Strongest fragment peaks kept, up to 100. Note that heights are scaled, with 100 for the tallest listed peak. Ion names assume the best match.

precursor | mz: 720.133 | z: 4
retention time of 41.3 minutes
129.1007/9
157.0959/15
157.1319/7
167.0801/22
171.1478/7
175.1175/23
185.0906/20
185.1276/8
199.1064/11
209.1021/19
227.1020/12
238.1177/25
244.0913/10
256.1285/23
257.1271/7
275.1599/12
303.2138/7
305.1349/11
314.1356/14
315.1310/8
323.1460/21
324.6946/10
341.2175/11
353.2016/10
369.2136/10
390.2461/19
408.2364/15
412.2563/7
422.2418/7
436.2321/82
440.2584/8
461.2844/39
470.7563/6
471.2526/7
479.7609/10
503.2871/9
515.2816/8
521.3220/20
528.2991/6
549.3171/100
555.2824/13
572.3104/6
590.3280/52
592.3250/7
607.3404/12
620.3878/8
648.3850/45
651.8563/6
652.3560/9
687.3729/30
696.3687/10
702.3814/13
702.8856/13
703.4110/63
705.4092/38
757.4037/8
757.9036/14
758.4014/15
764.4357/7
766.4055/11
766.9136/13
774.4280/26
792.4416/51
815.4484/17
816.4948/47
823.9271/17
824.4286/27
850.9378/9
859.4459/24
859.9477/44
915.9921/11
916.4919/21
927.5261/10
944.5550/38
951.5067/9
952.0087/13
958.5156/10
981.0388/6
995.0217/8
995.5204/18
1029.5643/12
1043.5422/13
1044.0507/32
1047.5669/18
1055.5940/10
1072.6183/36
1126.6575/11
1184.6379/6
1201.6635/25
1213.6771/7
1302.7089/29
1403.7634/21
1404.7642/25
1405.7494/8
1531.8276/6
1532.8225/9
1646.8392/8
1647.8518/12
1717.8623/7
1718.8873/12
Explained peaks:
  157.0959 VG internal
  175.1175 y1
  185.0906 SP internal
  185.1276 AL internal
  209.1021 b2
  238.1177 PSA-18 internal
  244.0913 DQ internal
  256.1285 PSA internal
  257.1271 QQ internal
  275.1599 b5^2
  303.2138 y2
  305.1349 b3-18
  315.1310 ADQ internal
  323.1460 b3
  324.6946 b6^2
  341.2175 NLL internal
  353.2016 b7^2
  369.2136 PSAL internal
  390.2461 y3
  408.2364 a4
  412.2563 ANLL internal
  436.2321 b4
  461.2844 y4
  479.7609 b10-18^2
  515.2816 b11-18^2
  521.3220 a5
  528.2991 y9-17^2
  549.3171 b5
  555.2824 PSALAD internal
  572.3104 y5-18
  590.3280 y5
  592.3250 y10-18^2
  607.3404 b13-18^2
  620.3878 a6
  648.3850 b6
  651.8563 y11^2
  652.3560 y11^2 iso1
  702.3814 y12^2
  702.8856 y12^2 iso1
  703.4110 y6
  705.4092 b7
  757.4037 y13-18^2
  757.9036 y13-17^2
  758.4014 y13-17^2 iso1
  766.4055 y13^2
  766.9136 y13^2 iso1
  774.4280 b8-18
  792.4416 b8
  816.4948 y7
  823.9271 y14^2
  824.4286 y14^2 iso1
  850.9378 y15-17^2
  859.4459 y15^2
  859.9477 y15^2 iso1
  915.9921 y16^2
  916.4919 y16^2 iso1
  927.5261 y8-17
  944.5550 y8
  951.5067 y17^2
  952.0087 y17^2 iso1
  958.5156 b10-18
  995.0217 y18^2
  995.5204 y18^2 iso1
  1029.5643 b11-18
  1043.5422 y19^2
  1044.0507 y19^2 iso1
  1047.5669 b11
  1055.5940 y9-17
  1072.6183 y9
  1184.6379 y10-17
  1201.6635 y10
  1213.6771 b13-18
  1302.7089 y11
  1403.7634 y12
  1404.7642 y12 iso1
  1531.8276 y13
  1532.8225 y13 iso1
  1646.8392 y14
  1647.8518 y14 iso1
  1717.8623 y15
Top candidate: HANLLVGSPSALADQTTEQQLLEASKR - 99%
Formula: C122H205N37O43
Calculated monoisotopic mass: 2876.4992 Da
Cleavages seen: 25 of 26
Source protein: Aspartate dehydrogenase domain-containing protein (Aspdh, Q9DCQ2)
Protein positions: 94-120
Protein's organism: Mus musculus
Observed mass: 2876.503 Da

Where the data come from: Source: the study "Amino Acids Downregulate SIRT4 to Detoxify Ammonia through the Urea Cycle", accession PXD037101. Derived from Mus musculus. Experimental condition: material: liver; extract: carbamyl-lysine peptide immunoenrichment. Peptides were generated by digestion with trypsin. The instrument was Orbitrap Fusion Lumos, and the fragmentation method was HCD.